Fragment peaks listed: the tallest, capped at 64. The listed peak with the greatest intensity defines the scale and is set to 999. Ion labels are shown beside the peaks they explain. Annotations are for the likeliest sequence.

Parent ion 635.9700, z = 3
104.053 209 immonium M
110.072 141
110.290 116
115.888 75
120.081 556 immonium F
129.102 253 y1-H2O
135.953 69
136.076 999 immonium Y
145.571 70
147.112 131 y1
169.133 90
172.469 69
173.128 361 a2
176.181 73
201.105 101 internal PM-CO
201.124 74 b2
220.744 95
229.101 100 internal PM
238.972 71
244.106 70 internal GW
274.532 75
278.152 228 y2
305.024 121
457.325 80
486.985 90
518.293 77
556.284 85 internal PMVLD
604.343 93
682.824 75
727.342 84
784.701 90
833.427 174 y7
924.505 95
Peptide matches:
1. TVGWFTSMYPMVLDMK 90%
Formula: C88H132N18O23S3
Monoisotopic mass: 1904.8875 Da
Share of listed intensity explained: 66%
Bond coverage: 4 of 15
Protein match: Surfactin synthase subunit 1 (srfAA, P27206)
Species: Bacillus subtilis
Neutral mass: 1904.888 Da
Residues whose order the peaks leave open: T1-V2, G3-Y9, P10-D14

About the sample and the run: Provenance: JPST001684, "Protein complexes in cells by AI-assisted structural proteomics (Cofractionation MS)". Source organism: Bacillus subtilis subsp. subtilis str. 168. Sample conditions: strain: 168. Digestion was done with trypsin. Acquisition instrument: Q Exactive.